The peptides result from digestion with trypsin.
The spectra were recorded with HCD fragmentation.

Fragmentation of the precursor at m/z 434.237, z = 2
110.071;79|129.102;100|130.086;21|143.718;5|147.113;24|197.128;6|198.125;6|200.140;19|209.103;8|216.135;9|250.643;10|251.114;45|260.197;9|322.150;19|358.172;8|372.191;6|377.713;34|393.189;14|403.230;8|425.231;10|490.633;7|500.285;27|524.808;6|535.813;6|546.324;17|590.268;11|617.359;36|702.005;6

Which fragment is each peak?
y1 +K = 147.11; y2 +L = 260.20; y5 +ASQ = 546.32; y6 +A = 617.36; y7²⁺ +H = 377.71; b2 +[+42.0106]-AH = 251.11; b3 +A = 322.15; b4 +A = 393.19; y1-H2O = 129.10; y1-NH3 = 130.09; b6-H2O = 590.27; prec-H2O²⁺ = 425.23; int(HA) = 209.10; int(AASQ) = 358.17; immonium H = 110.07

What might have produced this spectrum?
[+42.0106]-AHAASQLK, 0.99

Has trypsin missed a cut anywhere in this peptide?
None were missed.

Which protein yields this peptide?
Ankyrin-3 (ANK3, Q12955, Homo sapiens), residues 2 to 9 (shared; other genes: 1).